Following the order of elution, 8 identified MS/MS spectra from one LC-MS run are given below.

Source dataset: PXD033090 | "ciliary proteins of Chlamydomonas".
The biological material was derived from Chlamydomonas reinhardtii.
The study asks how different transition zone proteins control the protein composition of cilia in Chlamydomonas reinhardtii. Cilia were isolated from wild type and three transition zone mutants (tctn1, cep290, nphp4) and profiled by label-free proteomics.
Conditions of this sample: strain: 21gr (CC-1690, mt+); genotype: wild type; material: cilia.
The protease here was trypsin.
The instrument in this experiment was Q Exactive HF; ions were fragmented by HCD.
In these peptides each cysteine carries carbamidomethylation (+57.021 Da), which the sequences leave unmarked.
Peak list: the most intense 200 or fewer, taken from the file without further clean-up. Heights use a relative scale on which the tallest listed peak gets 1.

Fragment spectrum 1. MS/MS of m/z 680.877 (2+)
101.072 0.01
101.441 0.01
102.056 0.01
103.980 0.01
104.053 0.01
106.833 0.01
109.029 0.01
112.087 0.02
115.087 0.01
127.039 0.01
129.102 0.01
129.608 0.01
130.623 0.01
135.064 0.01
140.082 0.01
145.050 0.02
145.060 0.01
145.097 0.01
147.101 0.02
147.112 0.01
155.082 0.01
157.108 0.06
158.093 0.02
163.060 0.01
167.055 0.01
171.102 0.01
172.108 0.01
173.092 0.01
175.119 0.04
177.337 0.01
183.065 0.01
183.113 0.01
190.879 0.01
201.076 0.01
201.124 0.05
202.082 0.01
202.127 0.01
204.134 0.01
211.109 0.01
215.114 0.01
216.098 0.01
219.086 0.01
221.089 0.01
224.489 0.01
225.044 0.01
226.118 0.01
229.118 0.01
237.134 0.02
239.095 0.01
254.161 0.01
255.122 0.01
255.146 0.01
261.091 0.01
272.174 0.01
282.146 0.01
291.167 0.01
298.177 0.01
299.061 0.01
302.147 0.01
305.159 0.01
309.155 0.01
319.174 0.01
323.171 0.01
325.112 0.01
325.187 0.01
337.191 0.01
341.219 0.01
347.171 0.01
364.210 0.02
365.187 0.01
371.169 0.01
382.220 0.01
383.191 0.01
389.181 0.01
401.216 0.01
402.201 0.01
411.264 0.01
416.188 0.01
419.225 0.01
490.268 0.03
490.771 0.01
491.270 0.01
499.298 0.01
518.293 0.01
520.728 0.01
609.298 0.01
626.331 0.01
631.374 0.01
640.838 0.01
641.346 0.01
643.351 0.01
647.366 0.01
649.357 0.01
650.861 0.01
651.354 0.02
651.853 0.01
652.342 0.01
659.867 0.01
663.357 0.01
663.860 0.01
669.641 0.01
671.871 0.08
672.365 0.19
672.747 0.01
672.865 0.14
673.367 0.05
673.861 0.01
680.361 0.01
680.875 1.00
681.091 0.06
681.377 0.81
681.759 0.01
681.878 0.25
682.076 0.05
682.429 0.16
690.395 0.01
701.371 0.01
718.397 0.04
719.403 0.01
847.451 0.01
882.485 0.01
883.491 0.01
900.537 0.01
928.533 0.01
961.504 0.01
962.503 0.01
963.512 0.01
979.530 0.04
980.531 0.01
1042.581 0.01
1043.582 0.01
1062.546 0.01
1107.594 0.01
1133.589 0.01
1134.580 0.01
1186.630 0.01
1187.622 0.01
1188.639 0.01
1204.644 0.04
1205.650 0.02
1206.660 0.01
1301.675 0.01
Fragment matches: 175.119 y1, 319.174 y3, 643.351 y6, 882.485 y9, 979.530 y10, 490.268 y10++, 1107.594 y11, 1204.644 y12, 254.161 b2, 382.220 b3, 647.366 b6, 718.397 b7, 928.533 b9, 1042.581 b10, 1186.630 b12, 157.108 y1-H2O, 158.093 y1-NH3, 215.114 y2-NH3, 302.147 y3-NH3, 416.188 y4-NH3, 626.331 y6-NH3, 962.503 y10-NH3, 1187.622 y12-NH3, 237.134 b2-NH3, 364.210 b3-H2O, 365.187 b3-NH3, 701.371 b7-NH3, 900.537 a9, 671.871 precursor-H2O++, 672.365 precursor-NH3++, 680.875 precursor++, 145.060 internal SG, 202.082 internal NS, 226.118 internal PQ, 323.171 internal PQP, 325.187 internal PLN, 101.072 immonium Q, 112.087 immonium R-NH3, 490.771 y10++ iso1, 491.270 y10++ iso2, 672.865 precursor-NH3++ iso1, 673.367 precursor-NH3++ iso2, 681.377 precursor++ iso1, 681.878 precursor++ iso2, 719.403 b7 iso1, 883.491 y9 iso1, 963.512 y10-NH3 iso1, 980.531 y10 iso1, 1043.582 b10 iso1, 1205.650 y12 iso1, 1206.660 y12 iso2
Possible identities: {"RPQPPAAPLNSGR": "99%"}
Matched intensity: 77% | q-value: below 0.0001

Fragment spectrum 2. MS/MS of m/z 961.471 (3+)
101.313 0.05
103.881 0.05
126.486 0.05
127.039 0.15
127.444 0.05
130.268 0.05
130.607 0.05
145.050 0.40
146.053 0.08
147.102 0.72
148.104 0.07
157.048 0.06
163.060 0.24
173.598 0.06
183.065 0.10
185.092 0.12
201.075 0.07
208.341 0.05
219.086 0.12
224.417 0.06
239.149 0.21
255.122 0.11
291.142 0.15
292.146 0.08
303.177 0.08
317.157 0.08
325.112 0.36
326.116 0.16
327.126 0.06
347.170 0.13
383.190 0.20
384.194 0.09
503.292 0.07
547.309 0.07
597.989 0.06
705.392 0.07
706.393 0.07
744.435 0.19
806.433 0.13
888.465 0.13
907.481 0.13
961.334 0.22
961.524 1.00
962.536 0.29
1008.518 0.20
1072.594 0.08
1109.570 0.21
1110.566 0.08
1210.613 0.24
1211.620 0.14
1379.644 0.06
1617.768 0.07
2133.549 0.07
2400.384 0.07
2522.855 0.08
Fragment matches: 303.177 y3, 503.292 y5, 705.392 y7, 806.433 y8, 907.481 y9, 1008.518 y10, 1109.570 y11, 1210.613 y12, 1110.566 y11 iso1, 1211.620 y12 iso1
Possible identities: {"AAPGHTTTTTTTTSTGNATTTTTTTTVGAR": "90%"}
Matched intensity: 17% | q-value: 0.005

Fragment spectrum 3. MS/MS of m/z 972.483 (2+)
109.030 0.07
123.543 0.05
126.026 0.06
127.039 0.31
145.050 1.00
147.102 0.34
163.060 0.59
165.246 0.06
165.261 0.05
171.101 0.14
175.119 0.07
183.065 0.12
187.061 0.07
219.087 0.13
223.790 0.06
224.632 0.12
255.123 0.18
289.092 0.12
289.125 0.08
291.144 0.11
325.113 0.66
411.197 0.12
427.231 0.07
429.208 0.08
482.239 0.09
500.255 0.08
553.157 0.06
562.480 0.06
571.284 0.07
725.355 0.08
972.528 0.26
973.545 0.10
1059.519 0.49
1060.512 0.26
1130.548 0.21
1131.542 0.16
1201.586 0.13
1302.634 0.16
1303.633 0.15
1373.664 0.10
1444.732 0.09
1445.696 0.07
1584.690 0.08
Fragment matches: 175.119 y1, 1059.519 y11, 1130.548 y12, 1201.586 y13, 1302.634 y14, 1373.664 y15, 1444.732 y16, 429.208 b6, 500.255 b7, 571.284 b8, 411.197 b6-H2O, 482.239 b7-H2O, 725.355 b10-H2O, 1131.542 y12 iso1, 1303.633 y14 iso1
Possible identities: {"GSAAAAAAATAAPANTGASASQR": "90%"}
Matched intensity: 28% | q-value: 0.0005

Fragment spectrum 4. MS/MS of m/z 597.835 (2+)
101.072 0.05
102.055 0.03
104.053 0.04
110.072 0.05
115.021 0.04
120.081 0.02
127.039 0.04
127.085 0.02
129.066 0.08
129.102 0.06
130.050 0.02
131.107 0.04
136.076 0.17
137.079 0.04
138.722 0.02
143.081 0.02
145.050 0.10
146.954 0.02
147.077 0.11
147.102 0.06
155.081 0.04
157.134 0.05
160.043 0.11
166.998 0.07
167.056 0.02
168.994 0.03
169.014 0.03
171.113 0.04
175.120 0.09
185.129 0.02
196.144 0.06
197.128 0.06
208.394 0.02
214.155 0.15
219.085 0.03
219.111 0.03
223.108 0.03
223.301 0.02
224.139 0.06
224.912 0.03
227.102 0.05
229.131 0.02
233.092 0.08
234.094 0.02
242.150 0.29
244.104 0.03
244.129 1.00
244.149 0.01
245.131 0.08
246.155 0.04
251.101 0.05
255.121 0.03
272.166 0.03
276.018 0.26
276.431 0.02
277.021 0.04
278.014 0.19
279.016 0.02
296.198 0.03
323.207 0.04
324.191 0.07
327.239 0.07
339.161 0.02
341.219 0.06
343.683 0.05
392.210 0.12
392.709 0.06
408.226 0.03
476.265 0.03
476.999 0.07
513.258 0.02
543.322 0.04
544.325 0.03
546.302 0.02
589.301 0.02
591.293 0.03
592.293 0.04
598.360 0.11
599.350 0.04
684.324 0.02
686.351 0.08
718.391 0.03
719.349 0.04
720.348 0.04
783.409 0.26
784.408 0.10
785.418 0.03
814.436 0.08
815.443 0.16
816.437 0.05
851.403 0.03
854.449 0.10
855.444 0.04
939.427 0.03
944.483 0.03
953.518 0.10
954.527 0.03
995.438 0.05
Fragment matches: 175.120 y1, 589.301 y7, 343.683 y8++, 783.409 y9, 392.210 y9++, 854.449 y10, 953.518 y11, 242.150 b2, 341.219 b3, 224.139 b2-H2O, 323.207 b3-H2O, 324.191 b3-NH3, 101.072 a1, 214.155 a2, 392.709 y9++ iso1, 784.408 y9 iso1, 785.418 y9 iso2, 855.444 y10 iso1, 954.527 y11 iso1
Possible identities: {"QLVAPPGGAAASR": "99%"}
Matched intensity: 26% | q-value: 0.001

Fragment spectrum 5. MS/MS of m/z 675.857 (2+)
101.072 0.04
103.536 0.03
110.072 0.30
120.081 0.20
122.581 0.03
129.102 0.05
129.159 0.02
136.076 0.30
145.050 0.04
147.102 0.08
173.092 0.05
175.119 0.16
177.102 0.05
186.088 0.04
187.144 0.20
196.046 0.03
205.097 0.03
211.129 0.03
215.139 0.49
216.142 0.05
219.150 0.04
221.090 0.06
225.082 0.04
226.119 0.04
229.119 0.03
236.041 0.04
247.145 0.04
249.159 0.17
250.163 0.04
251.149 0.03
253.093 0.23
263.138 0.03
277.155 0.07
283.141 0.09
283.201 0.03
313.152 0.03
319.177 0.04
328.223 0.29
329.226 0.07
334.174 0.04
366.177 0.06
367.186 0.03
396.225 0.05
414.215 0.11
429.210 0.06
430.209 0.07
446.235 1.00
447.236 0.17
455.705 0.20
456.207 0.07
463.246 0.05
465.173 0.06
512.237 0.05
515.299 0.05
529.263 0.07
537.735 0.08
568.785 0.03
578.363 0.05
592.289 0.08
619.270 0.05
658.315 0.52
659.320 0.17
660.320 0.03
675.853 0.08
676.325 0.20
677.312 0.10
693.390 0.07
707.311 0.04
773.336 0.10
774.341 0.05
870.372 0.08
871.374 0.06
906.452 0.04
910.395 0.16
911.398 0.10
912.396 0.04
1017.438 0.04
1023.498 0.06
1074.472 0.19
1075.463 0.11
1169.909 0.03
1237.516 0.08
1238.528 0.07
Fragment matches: 175.119 y1, 446.235 y4, 658.315 y6, 773.336 y7, 910.395 y8, 455.705 y8++, 1023.498 y9, 512.237 y9++, 568.785 y10++, 215.139 b2, 328.223 b3, 578.363 b5, 693.390 b6, 429.210 y4-NH3, 187.144 a2, 675.853 precursor++, 251.149 internal IH, 253.093 internal HD, 366.177 internal IHD, 465.173 internal HDPD, 110.072 immonium H, 216.142 b2 iso1, 329.226 b3 iso1, 447.236 y4 iso1, 456.207 y8++ iso1, 659.320 y6 iso1, 660.320 y6 iso2, 774.341 y7 iso1, 911.398 y8 iso1, 912.396 y8 iso2
Possible identities: {"TLLIHDPDPSSR": "99%"}
Matched intensity: 58% | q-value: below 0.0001

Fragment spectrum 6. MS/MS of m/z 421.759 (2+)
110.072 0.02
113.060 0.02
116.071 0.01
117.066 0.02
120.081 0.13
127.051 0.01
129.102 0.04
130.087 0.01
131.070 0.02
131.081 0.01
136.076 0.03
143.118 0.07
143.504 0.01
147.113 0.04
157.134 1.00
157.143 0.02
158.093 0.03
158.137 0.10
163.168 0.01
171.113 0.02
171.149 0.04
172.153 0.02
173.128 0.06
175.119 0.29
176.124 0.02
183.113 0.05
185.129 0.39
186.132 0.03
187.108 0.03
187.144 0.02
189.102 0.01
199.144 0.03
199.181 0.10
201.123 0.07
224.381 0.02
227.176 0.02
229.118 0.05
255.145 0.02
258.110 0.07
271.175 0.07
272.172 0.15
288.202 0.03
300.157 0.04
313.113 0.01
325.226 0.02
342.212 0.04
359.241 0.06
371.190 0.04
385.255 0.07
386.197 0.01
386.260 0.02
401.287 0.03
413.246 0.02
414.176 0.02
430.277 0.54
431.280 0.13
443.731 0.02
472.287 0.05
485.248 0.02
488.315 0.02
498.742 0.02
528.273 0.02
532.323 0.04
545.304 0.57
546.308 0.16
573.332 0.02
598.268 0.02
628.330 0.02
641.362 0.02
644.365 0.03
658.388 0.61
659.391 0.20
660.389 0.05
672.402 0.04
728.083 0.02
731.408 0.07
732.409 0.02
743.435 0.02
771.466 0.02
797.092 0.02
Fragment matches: 175.119 y1, 288.202 y2, 359.241 y3, 430.277 y4, 545.304 y5, 658.388 y6, 771.466 y7, 185.129 b2, 158.093 y1-NH3, 271.175 y2-NH3, 342.212 y3-NH3, 528.273 y5-NH3, 641.362 y6-NH3, 157.134 a2, 199.181 internal LL-CO, 201.123 internal LD-CO, 227.176 internal LL, 229.118 internal LD, 258.110 internal DAA, 300.157 internal LDA, 371.190 internal LDAA, 158.137 a2 iso1, 176.124 y1 iso1, 186.132 b2 iso1, 431.280 y4 iso1, 546.308 y5 iso1, 659.391 y6 iso1, 660.389 y6 iso2
Possible identities: {"ALLDAALR": "99%"}
Matched intensity: 75% | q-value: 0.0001

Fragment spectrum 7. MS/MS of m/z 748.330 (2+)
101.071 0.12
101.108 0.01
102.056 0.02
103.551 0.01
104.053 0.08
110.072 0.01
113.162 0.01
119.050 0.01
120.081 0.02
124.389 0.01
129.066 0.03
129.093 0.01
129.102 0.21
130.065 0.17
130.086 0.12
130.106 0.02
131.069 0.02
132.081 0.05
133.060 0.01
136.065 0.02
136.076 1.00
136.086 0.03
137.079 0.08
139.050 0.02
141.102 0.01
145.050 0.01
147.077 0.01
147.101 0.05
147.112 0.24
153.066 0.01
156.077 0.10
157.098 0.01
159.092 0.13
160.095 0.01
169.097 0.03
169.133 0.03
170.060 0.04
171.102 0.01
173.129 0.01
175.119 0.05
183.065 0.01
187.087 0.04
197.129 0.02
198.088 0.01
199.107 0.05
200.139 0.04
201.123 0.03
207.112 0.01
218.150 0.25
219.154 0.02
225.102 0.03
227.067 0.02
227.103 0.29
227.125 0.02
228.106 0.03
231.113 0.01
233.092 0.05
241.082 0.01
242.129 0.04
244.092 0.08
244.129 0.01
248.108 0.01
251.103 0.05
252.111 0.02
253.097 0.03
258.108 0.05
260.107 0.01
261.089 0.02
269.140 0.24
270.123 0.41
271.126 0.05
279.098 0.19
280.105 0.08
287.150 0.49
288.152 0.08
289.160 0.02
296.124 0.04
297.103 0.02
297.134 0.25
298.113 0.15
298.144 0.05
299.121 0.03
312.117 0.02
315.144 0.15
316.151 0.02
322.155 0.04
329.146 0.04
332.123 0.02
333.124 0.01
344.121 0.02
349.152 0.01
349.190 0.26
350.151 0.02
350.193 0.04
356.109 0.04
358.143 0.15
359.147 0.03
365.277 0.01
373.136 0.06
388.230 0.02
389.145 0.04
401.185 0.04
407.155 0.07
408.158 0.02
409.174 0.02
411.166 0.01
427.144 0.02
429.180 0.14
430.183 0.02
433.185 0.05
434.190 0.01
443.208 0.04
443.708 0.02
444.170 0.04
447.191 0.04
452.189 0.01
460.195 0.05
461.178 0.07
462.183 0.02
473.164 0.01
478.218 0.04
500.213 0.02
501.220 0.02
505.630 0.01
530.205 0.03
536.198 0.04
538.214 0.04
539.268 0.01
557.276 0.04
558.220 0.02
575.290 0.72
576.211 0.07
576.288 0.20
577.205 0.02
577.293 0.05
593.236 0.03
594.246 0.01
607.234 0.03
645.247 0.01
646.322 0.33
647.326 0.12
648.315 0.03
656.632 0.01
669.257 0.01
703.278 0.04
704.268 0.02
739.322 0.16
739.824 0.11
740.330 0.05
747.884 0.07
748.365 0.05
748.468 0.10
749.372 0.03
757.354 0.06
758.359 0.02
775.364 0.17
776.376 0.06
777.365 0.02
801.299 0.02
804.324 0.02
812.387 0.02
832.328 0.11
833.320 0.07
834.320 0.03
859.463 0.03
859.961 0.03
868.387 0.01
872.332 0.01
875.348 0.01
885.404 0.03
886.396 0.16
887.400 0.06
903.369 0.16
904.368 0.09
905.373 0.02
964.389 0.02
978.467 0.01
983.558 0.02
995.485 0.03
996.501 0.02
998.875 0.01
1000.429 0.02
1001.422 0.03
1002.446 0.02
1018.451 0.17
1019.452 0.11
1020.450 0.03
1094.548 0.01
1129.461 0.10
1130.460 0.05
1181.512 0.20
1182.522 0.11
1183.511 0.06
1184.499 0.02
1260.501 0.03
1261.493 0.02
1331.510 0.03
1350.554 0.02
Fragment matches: 147.112 y1, 218.150 y2, 349.190 y3, 575.290 y5, 646.322 y6, 775.364 y7, 1018.451 y9, 1181.512 y10, 315.144 b2, 593.236 b4, 129.102 y1-H2O, 130.086 y1-NH3, 200.139 y2-H2O, 201.123 y2-NH3, 557.276 y5-H2O, 757.354 y7-H2O, 885.404 y8-H2O, 886.396 y8-NH3, 443.208 y8-H2O++, 1001.422 y9-NH3, 1350.554 y11-NH3, 297.134 b2-H2O, 460.195 b3-H2O, 461.178 b3-NH3, 576.211 b4-NH3, 703.278 b5-H2O, 704.268 b5-NH3, 832.328 b6-H2O, 903.369 b7-H2O, 1129.461 b9-H2O, 1260.501 b10-H2O, 101.071 a1, 287.150 a2, 739.322 precursor-H2O++, 141.102 internal AP-CO, 169.097 internal AP, 199.107 internal PE-CO, 227.103 internal PE, 244.092 internal DQ, 251.103 internal YD-CO, 258.108 internal QE, 261.089 internal EM, 279.098 internal YD, 322.155 internal WY-CO, 329.146 internal QEA, 350.151 internal WY, 358.143 internal PEM, 373.136 internal DQE, 407.155 internal YDQ, 429.180 internal APEM, 444.170 internal DQEA, 536.198 internal YDQE, 101.108 immonium K, 102.056 immonium E, 104.053 immonium M, 136.076 immonium Y, 159.092 immonium W, 130.106 y1-H2O iso1, 137.079 immonium Y iso1, 160.095 immonium W iso1, 219.154 y2 iso1, 228.106 internal PE iso1, 288.152 a2 iso1, 316.151 b2 iso1, 350.193 y3 iso1, 359.147 internal PEM iso1, 408.158 internal YDQ iso1, 430.183 internal APEM iso1, 443.708 y8-H2O++ iso1, 462.183 b3-NH3 iso1, 576.288 y5 iso1, 577.293 y5 iso2, 647.326 y6 iso1, 739.824 precursor-H2O++ iso1, 740.330 precursor-H2O++ iso2, 758.359 y7-H2O iso1, 887.400 y8-NH3 iso1, 904.368 b7-H2O iso1, 905.373 b7-H2O iso2, 1019.452 y9 iso1, 1020.450 y9 iso2, 1130.460 b9-H2O iso1, 1182.522 y10 iso1
Possible identities: {"QWYDQEAPEMAK": "99%"}
Matched intensity: 70% | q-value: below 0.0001

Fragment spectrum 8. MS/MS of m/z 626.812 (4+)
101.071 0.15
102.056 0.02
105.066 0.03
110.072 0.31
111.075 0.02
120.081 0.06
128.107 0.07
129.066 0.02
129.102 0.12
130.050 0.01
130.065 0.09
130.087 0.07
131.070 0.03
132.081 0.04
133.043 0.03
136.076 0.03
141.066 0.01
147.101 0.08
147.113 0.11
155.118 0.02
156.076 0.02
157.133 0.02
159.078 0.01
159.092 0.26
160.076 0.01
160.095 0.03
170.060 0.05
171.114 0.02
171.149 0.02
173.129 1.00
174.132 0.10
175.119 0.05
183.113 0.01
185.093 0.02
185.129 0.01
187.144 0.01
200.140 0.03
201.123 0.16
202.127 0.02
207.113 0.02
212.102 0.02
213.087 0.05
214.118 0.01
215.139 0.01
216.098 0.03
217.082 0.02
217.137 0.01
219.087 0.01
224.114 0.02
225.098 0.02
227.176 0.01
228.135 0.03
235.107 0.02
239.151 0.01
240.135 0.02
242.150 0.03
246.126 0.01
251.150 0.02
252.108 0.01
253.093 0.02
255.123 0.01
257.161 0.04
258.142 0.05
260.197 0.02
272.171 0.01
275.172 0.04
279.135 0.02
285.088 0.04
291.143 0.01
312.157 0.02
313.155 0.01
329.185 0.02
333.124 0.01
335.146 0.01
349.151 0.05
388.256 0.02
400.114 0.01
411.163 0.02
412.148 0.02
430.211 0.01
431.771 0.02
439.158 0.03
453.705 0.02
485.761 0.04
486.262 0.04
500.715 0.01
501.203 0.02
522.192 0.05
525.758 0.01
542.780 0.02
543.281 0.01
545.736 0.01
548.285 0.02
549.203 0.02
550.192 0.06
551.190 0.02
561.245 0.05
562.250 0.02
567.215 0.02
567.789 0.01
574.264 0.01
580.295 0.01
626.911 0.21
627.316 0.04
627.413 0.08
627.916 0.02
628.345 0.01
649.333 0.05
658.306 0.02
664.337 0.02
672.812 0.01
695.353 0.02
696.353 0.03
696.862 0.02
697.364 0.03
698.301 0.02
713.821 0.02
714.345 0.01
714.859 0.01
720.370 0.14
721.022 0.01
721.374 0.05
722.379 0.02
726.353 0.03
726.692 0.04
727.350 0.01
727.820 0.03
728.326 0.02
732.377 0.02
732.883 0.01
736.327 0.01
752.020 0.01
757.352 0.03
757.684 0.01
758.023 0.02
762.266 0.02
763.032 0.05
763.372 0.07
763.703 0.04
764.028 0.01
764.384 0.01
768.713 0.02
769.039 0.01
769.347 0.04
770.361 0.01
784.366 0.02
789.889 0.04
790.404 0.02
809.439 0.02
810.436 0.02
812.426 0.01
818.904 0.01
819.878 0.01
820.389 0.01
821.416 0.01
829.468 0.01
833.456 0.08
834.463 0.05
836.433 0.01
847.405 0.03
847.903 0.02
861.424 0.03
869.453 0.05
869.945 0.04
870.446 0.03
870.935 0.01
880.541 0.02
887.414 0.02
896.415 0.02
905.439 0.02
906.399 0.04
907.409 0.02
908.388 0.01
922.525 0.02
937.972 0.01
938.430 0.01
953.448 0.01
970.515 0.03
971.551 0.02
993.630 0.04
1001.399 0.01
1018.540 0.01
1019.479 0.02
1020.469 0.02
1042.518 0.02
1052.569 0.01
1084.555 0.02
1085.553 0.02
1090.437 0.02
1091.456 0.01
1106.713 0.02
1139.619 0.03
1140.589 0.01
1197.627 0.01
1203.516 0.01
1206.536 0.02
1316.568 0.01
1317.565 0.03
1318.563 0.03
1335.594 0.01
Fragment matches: 147.113 y1, 275.172 y2, 388.256 y3, 548.285 y4, 649.333 y5, 720.370 y6, 833.456 y7, 970.515 y8, 485.761 y8++, 1084.555 y9, 542.780 y9++, 1197.627 y10, 869.453 y16++, 937.972 y17++, 768.713 y21+++, 201.123 b2, 329.185 b3, 129.102 y1-H2O, 130.087 y1-NH3, 257.161 y2-H2O, 258.142 y2-NH3, 183.113 b2-H2O, 312.157 b3-NH3, 173.129 a2, 141.066 internal GT-H2O, 157.133 internal AL-CO, 159.078 internal GT, 185.093 internal PD-CO, 185.129 internal AL, 200.140 internal LN-CO, 213.087 internal PD, 224.114 internal NH-CO, 225.098 internal DH-CO, 228.135 internal LN, 242.150 internal IQ, 251.150 internal HL, 252.108 internal NH, 253.093 internal DH, 333.124 internal ATC, 439.158 internal GEDH, 101.071 immonium Q, 102.056 immonium E, 110.072 immonium H, 133.043 immonium C(cam), 111.075 immonium H iso1, 174.132 a2 iso1, 202.127 b2 iso1, 486.262 y8++ iso1, 543.281 y9++ iso1, 721.374 y6 iso1, 722.379 y6 iso2, 834.463 y7 iso1, 1085.553 y9 iso1
Possible identities: {"SIQGEDHPDVGTALNHLATCLQK": "99%"}
Matched intensity: 47% | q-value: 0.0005